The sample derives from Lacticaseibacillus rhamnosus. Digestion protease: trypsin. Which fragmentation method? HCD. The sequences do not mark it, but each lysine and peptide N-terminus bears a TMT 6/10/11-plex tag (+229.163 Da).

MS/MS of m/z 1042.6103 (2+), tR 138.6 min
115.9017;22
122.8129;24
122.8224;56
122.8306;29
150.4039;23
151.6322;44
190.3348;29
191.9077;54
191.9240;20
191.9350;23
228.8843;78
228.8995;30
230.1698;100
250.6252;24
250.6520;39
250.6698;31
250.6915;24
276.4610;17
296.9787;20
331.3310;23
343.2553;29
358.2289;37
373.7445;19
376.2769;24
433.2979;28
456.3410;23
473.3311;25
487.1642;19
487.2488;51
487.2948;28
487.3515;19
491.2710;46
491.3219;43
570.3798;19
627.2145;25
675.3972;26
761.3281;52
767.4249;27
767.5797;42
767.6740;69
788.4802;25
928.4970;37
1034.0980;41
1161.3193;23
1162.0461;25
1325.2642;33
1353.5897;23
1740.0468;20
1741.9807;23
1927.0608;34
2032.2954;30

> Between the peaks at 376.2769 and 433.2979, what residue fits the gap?
For a gap of 57.0210, the match is glycine (G), with residue mass 57.0215.

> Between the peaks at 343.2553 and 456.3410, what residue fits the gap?
The residue matching the gap of 113.0857 is leucine or isoleucine (L/I), residue mass 113.0841.

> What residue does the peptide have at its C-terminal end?
Lysine (K)

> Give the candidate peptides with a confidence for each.
LINENDLALALNQGK
How sure: 0.99

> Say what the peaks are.
230.1698 tag ion; 343.2553 b1; 376.2769 y1; 433.2979 y2; 456.3410 b2; 570.3798 b3; 675.3972 y4; 788.4802 y5; 928.4970 b6; 1034.0980 prec-NH3(2+); 1741.9807 y14

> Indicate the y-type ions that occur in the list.
y1, y2, y4, y5 and y14.